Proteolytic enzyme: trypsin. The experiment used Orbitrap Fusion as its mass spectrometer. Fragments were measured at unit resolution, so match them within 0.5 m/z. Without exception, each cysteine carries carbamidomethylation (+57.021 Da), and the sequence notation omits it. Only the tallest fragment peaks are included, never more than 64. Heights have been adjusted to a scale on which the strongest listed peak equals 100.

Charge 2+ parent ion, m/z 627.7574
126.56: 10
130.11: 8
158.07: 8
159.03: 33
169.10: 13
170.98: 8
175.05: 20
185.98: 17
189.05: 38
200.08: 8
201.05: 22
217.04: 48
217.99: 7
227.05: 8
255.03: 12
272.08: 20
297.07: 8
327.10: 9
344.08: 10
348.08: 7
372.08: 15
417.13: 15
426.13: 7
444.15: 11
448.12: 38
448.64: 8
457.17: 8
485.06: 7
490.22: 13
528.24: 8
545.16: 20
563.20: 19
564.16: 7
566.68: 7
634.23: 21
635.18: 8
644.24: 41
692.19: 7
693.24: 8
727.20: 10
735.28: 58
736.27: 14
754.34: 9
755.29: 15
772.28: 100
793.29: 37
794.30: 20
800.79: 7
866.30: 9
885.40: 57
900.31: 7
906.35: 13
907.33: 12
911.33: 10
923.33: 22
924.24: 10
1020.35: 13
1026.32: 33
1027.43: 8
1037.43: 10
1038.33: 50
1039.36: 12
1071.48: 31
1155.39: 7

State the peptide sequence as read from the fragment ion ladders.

Converting the precursor at m/z 627.7574 (2+) to neutral mass gives 1253.500 Da.

The y ions, taken from the C-terminus, build up from water plus a proton (19.018):
y1 175.05: +156.03 = R
y3 448.12: +273.07 = perhaps C(+57.02) + L/I, or S + W (order unknown)
y4 563.20: +115.08 = D
y5 634.23: +71.03 = A
y6 735.28: +101.05 = T
y7 866.30: +131.02 = M
y8 923.33: +57.03 = G
y9 1038.33: +115.00 = D
Subtracting the last y ion from MH+: 216.18 = perhaps D + T, or E + S (order unknown)

b ladder from the N-terminus, baseline proton = 1.007:
b2 217.04: +216.03 = perhaps D + T, or E + S (order unknown)
b 692.19: +475.15 = a stretch that the mass alone does not identify

Partial sequence: [216.03 Da]DGMTAD[273.07 Da]R.

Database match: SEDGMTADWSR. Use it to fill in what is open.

SE accounts for the 216.03 gap (calc. 216.075).
WS accounts for the 273.07 gap (calc. 273.111).
Total: 1253.498 Da calculated, 1253.500 Da from the precursor.

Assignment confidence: almost certain, 99%
Fragment ions: y1-NH3 (158.07); Imm-W (159.03); y1 (175.05); a2 (189.05); b2-NH3 (200.08); b2 (217.04); b4-NH3 (372.08); y3 (448.12); y4-H2O (545.16); y4 (563.20); y4 13C (564.16); y5 (634.23); y5 13C (635.18); b7 (692.19); y6 (735.28); y6 13C (736.27); y7 (866.30); y8-NH3 (906.35); y8 (923.33); y8 13C (924.24); y9-H2O (1020.35); y9 (1038.33); y9 13C (1039.36)